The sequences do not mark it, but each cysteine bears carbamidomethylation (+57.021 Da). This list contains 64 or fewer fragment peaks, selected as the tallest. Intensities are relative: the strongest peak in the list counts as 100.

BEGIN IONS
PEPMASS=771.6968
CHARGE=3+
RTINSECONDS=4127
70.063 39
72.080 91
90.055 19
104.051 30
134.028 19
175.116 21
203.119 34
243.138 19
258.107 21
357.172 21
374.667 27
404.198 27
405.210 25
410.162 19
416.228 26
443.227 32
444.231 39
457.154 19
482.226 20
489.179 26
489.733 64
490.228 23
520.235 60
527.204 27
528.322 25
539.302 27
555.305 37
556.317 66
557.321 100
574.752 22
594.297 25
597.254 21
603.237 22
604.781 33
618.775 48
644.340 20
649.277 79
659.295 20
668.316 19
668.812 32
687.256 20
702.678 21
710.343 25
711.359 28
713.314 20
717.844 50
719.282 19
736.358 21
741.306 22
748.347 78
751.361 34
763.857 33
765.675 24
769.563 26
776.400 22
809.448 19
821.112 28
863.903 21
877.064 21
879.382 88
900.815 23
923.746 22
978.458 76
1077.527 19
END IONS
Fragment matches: [(175.116, "y1+ +R"), (405.210, "y3+ +TE"), (520.235, "y4+ +D"), (649.277, "y5+ +E"), (748.347, "y6+ +V"), (879.382, "y7+ +M"), (978.458, "y8+ +V"), (489.733, "y8++"), (1077.527, "y9+ +V"), (597.254, "b6+"), (710.343, "b7+ +L"), (404.198, "b8++ +P"), (490.228, "b10++ +DG"), (618.775, "b13++ +ADA"), (668.316, "b14++ +V"), (717.844, "b15++ +V"), (659.295, "b14-H2O++"), (258.107, "int ADA"), (70.063, "imm(P)"), (72.080, "imm(V)"), (104.051, "imm(M)")]
Potential peptides:
- VHTGSDLPDGADAVVMVEDTER, 99%
Modified residues: none
Molecular formula: C95H153N27O38S
Precursor mass error: +4.1 ppm
Matched intensity: 44%
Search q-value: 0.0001
Protein's organism: Haloferax mediterranei
Neutral mass: 2312.069 Da
Residues the ladder does not order: V1-D6, D9-G10, A11-A13, T20-E21

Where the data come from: The biological material was derived from Haloferax mediterranei ATCC 33500. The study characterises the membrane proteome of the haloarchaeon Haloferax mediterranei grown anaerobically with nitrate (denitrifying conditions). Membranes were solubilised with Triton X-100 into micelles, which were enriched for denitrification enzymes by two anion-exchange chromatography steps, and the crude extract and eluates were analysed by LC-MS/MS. The sample: strain: R-4 (ATCC 33500); material: membrane fraction (detergent micelles); genotype: wild type; treatment: anaerobic with 50 mM nitrate (denitrifying); time: 6 days anaerobic incubation; medium: 20% salt water with 0.5% yeast extract; extract: Triton X-100 solubilised membrane proteins; method: reversed-phase peptide LC, positive ESI QTOF, Auto MS/MS. Protease used: trypsin. Fragmentation technique: CID.